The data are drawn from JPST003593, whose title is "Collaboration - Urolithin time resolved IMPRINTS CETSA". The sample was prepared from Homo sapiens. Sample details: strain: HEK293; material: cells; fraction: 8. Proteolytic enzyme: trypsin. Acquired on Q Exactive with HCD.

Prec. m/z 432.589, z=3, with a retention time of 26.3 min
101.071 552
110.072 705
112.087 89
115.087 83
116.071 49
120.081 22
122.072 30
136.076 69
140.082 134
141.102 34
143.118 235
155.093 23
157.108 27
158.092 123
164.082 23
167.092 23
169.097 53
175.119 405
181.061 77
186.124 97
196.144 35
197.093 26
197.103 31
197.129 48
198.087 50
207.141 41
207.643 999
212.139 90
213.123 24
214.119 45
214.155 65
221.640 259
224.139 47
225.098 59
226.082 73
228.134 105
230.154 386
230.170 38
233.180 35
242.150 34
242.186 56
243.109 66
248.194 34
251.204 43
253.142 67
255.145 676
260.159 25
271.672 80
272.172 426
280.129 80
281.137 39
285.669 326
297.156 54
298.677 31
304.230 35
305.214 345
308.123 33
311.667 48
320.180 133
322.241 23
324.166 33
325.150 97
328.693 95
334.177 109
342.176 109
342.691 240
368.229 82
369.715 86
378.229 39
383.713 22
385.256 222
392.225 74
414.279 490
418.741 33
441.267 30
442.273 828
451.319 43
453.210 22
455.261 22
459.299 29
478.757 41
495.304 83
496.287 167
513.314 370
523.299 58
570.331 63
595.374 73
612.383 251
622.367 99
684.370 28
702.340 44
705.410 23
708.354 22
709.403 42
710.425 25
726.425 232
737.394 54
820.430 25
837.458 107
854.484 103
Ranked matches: {"[+304.2071]-HQNVQLPR": "99%"}
Modified residues: a TMTpro tag on the N-terminus
Molecular formula: C50[13C]7H95N17[15N]2O15
Theoretical neutral mass: 1294.7431 Da
Intensity explained: 64%
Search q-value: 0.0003
Observed mass: 1294.745 Da
Stretches of unproven order: none
Interpreted peaks: y(1) +R = 175.119, y(2) +P = 272.172, y(3) +L = 385.256, y(4) +Q = 513.314, y(5) +V = 612.383, y(6) +N = 726.425, y(7) +Q = 854.484, b(1) +[+304.2071]-H = 442.273, b(1)^2 = 221.640, b(2) +Q = 570.331, b(2)^2 = 285.669, b(3) +N = 684.370, b(3)^2 = 342.691, b(4)^2 +V = 392.225, y(1)-H2O = 157.108, y(1)-NH3 = 158.092, y(2)-NH3 = 255.145, y(3)-NH3 = 368.229, y(4)-H2O = 495.304, y(4)-NH3 = 496.287, y(6)-NH3 = 709.403, y(7)-NH3 = 837.458, b(3)-NH3^2 = 334.177, b(4)-NH3^2 = 383.713, a(1) = 414.279, int(NV-CO) = 186.124, int(NV) = 214.119, int(QL-CO) = 214.155, int(VQ) = 228.134, int(QL) = 242.150, int(QN) = 243.109, int(QNV) = 342.176, int(NVQL) = 455.261, imm. Q = 101.071, imm. H = 110.072, imm. R-NH3 = 112.087, intact tag = 305.214